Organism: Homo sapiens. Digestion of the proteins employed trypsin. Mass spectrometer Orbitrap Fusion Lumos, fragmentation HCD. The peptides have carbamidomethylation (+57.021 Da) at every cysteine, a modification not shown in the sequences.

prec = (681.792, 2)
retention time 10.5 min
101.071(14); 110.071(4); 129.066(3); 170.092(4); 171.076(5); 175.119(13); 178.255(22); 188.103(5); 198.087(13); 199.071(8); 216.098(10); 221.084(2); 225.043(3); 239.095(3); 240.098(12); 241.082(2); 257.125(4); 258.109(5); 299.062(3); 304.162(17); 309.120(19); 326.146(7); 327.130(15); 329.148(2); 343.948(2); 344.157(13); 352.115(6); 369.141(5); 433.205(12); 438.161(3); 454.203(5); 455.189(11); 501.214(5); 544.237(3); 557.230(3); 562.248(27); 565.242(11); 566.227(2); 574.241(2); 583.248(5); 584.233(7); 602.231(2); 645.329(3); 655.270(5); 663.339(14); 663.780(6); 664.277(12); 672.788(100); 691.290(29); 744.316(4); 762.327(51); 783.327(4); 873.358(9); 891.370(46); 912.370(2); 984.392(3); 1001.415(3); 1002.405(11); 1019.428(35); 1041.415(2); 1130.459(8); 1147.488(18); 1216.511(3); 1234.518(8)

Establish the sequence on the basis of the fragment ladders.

From precursor m/z 681.792 and charge 2+, the neutral mass comes to 1361.569 Da.

The y ladder begins at 19.018 (water plus a proton) and is read from the C-terminus:
y1 175.119: +156.101 = R
y2 304.162: +129.043 = E
y3 433.205: +129.043 = E
y4 562.248: +129.043 = E
y5 691.290: +129.042 = E
y6 762.327: +71.037 = A
y7 891.370: +129.043 = E
y8 1019.428: +128.058 = Q
y9 1147.488: +128.060 = Q
y10 1234.518: +87.030 = S
Step from the last y ion to MH+: 128.06 = Q

From a start of one proton (1.007), the b ions read from the N-terminal end:
b2 216.098: +215.091 = tentatively N + T, or Q + S, order unknown
b3 344.157: +128.059 = Q

For the matched peptide, QSQQEAEEEER, the calculated mass is 1361.570 Da.

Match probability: 99%
Peak assignments: 672.79 precursor-H2O²⁺, 762.33 y6, 891.37 y7, 1019.43 y8, 691.29 y5, 562.25 y4, 1147.49 y9, 304.16 y2, 327.13 b3-NH3, 101.07 a1, 198.09 b2-H2O, 344.16 b3, 175.12 y1, 433.21 y3, 240.10 internal-QE-H2O, 1002.41 y8-NH3, 455.19 b4-NH3, 565.24 y9-H2O²⁺, 216.10 b2, 873.36 y7-H2O, 1130.46 y9-NH3, 199.07 b2-NH3, 1234.52 y10, 584.23 b5-NH3, 326.15 b3-H2O, 501.21 y8-H2O²⁺, 655.27 b6-NH3, 258.11 internal-QE, 188.10 a2, 583.25 b5-H2O, 454.20 b4-H2O, 257.13 internal-QQ, 783.33 b7-H2O, 744.32 y6-H2O, 544.24 y4-H2O, 1216.51 y10-H2O, 1001.42 y8-H2O, 912.37 b8-H2O, 329.15 internal-QEA, 1041.42 b9-H2O